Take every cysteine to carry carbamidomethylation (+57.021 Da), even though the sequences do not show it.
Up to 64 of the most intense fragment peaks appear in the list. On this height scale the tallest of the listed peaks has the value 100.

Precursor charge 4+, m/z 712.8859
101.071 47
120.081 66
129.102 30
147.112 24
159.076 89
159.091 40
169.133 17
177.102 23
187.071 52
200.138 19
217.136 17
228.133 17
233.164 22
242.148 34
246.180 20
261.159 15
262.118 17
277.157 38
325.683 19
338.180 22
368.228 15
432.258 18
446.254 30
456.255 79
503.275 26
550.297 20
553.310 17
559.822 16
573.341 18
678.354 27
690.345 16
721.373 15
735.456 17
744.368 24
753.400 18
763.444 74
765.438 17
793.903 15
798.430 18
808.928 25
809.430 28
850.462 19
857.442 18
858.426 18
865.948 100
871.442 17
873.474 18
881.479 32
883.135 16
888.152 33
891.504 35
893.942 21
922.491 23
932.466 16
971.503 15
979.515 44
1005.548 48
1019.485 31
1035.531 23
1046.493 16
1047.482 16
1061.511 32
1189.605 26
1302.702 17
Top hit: DALRPPLQNINSVQLKELEEEWVK (prob. 99%)
Share of listed intensity explained: 67%
Backbone bonds with an ion: 18 of 23
Species: Homo sapiens
Residues the ladder does not order: D1-A2, S12-Q14, L18-E19
Fragment annotation:
101.071 47 Q immonium
120.081 66 n/a
129.102 30 y1-H2O
147.112 24 y1
159.076 89 a2
159.091 40 W immonium
169.133 17 n/a
177.102 23 n/a
187.071 52 b2
200.138 19 int NI-CO
217.136 17 n/a
228.133 17 int NI
233.164 22 n/a
242.148 34 int LQ
246.180 20 y2
261.159 15 n/a
262.118 17 n/a
277.157 38 b5++
325.683 19 b6++
338.180 22 n/a
368.228 15 n/a
432.258 18 y3
446.254 30 b8++
456.255 79 b4
503.275 26 b9++
550.297 20 int PPLQN
553.310 17 b5
559.822 16 b10++
573.341 18 n/a
678.354 27 n/a
690.345 16 y5
721.373 15 n/a
735.456 17 n/a
744.368 24 n/a
753.400 18 n/a
763.444 74 b7
765.438 17 n/a
793.903 15 n/a
798.430 18 y20+++
808.928 25 y13++
809.430 28 y13++ isotope
850.462 19 y21+++
857.442 18 y14-NH3++
858.426 18 n/a
865.948 100 y14++
871.442 17 n/a
873.474 18 n/a
881.479 32 n/a
883.135 16 n/a
888.152 33 y22+++
891.504 35 b8
893.942 21 n/a
922.491 23 y15++
932.466 16 y7
971.503 15 n/a
979.515 44 y16++
1005.548 48 b9
1019.485 31 n/a
1035.531 23 n/a
1046.493 16 n/a
1047.482 16 n/a
1061.511 32 y8
1189.605 26 y9
1302.702 17 y10

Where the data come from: Species of origin: Homo sapiens. Sample conditions: extract: whole proteome; method: triplex SILAC (light/medium/heavy), basic reversed-phase fractionation, Q Exactive; silac mix: light lenalidomide 1 uM, medium lenalidomide 10 uM, heavy DMSO; fraction: 11. Protein cleavage by trypsin. The data were collected using HCD fragmentation.